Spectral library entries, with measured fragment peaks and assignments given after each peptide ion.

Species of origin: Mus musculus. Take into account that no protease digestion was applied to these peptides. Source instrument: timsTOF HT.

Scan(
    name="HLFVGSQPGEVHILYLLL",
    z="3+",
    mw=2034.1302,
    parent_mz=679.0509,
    peak_list=[(196.027,6),(245.183,13,"y2"),(251.148,7,"b2"),(269.639,7),(277.155,3,"int. LY"),(321.170,4,"b6++"),(376.696,6,"b7-NH3++"),(376.706,3),(380.199,3),(389.488,5),(398.219,4,"b3"),(403.952,3),(422.865,4),(455.241,4),(455.253,4),(468.250,4),(490.599,4),(497.292,5,"b4"),(497.307,3),(505.423,4),(548.290,4),(556.120,7),(560.633,10),(566.670,4),(576.305,3,"b11++"),(580.264,4),(589.461,3),(597.660,5),(602.764,4),(615.276,6),(623.335,8,"b6-H2O"),(631.340,4),(633.340,3,"int. PGEVHI"),(641.352,3,"b6"),(644.827,14,"b12++"),(651.156,3),(652.715,3),(661.146,5),(692.857,3,"b13-NH3++"),(701.367,29,"b13++"),(701.383,3),(701.860,4),(704.885,4),(731.802,4),(753.416,4),(757.911,36,"b14++"),(769.403,5,"b7"),(769.412,5),(812.422,3),(839.442,95,"b15++"),(839.468,5),(839.922,5),(860.788,3),(881.975,4),(882.984,11),(883.003,6),(895.986,100,"b16++"),(896.523,4),(909.481,4),(950.103,4),(952.528,29,"b17++"),(953.004,3),(1025.589,4),(1053.517,4)]
)
ID confidence: very high